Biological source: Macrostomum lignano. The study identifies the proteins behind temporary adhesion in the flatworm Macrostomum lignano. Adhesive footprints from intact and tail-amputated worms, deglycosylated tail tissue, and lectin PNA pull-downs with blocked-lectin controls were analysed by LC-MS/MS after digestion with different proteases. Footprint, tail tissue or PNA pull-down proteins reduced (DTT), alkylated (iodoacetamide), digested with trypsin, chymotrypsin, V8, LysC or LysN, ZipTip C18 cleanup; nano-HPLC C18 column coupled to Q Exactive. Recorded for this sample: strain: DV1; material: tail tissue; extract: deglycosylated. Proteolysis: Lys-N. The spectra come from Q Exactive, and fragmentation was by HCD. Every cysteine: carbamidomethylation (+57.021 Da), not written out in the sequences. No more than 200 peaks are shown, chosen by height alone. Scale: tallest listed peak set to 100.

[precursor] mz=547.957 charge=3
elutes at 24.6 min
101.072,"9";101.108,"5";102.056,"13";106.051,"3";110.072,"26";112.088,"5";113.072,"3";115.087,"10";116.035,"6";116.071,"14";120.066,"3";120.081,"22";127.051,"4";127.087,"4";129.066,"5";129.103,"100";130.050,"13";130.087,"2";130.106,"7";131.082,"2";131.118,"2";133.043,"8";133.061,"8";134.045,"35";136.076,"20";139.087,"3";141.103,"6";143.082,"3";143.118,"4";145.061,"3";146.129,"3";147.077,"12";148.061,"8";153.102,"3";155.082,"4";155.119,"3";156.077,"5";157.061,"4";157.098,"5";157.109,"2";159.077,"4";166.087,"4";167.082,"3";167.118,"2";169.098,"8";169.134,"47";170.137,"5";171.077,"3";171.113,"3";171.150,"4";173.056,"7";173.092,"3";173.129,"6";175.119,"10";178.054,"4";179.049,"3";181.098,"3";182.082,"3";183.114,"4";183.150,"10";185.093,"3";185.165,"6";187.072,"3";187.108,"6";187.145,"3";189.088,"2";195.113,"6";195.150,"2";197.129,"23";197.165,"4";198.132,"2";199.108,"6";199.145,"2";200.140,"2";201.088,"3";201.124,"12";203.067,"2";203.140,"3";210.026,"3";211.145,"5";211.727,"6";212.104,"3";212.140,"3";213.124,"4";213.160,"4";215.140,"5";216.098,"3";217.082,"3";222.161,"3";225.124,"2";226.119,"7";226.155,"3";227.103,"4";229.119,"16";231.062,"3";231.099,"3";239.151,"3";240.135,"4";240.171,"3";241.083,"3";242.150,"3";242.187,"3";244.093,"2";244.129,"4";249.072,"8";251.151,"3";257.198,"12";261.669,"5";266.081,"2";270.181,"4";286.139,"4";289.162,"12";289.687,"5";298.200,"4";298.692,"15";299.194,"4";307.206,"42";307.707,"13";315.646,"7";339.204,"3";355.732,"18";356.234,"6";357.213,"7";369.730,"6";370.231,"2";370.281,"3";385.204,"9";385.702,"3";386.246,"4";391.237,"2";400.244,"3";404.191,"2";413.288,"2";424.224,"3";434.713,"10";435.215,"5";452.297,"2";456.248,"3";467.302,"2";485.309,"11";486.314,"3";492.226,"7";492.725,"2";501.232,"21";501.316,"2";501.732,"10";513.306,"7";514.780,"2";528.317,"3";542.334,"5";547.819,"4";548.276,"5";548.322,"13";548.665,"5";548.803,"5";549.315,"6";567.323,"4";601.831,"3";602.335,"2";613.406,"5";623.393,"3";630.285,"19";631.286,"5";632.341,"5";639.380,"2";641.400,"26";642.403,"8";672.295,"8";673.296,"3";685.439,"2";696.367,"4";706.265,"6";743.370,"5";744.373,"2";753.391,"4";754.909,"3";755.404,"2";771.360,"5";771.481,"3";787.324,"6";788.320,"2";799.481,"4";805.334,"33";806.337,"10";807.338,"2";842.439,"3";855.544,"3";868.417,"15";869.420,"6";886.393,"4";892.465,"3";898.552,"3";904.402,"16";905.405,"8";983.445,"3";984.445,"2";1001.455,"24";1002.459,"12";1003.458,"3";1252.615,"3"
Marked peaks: y1 +D at 134.05, y2 +D at 249.07, y6 at 706.27, y7 +V at 805.33, y8 +V at 904.40, y9 +P at 1001.46, y9++ at 501.23, b2 +KK at 257.20, b2++ at 129.10, b3 +L at 370.28, b4 +D at 485.31, b5 +G at 542.33, b6 +V at 641.40, b7++ +P at 369.73, b14++ at 754.91, y1-H2O at 116.04, y2-H2O at 231.06, y7-H2O at 787.32, y8-H2O at 886.39, y9-H2O at 983.45, y9-H2O++ at 492.23, b2-NH3 at 240.17, b4-H2O at 467.30, b6-H2O at 623.39, a1 at 101.11, a6 at 613.41, int. LDG at 286.14, int. KLD at 357.21, int. PVVR at 452.30, int. PVVRD at 567.32, int. PVVRDE at 696.37, imm. E at 102.06, imm. R-NH3 at 112.09, b7++ isotope at 370.23, b4 isotope at 486.31, y9-H2O++ isotope at 492.73, y9++ isotope at 501.73, b6 isotope at 642.40, b14++ isotope at 755.40, y7 isotope at 806.34, y7 2nd isotope at 807.34, y8 isotope at 905.41, y9-H2O isotope at 984.45, y9 isotope at 1002.46, y9 2nd isotope at 1003.46
Ranking:
1. KKLDGVPVVRDEGDD, probability 99%
PTMs: none; Molecular formula: C69H116N20O26; Monoisotopic mass: 1640.8370 Da; Explained intensity: 34%; Cleavages seen: 10 of 14; From protein: Dynein axonemal light chain 1 (BOX15_Mlig002838g1, A0A267GPI9); Protein positions: 172-186; Neutral mass: 1640.849 Da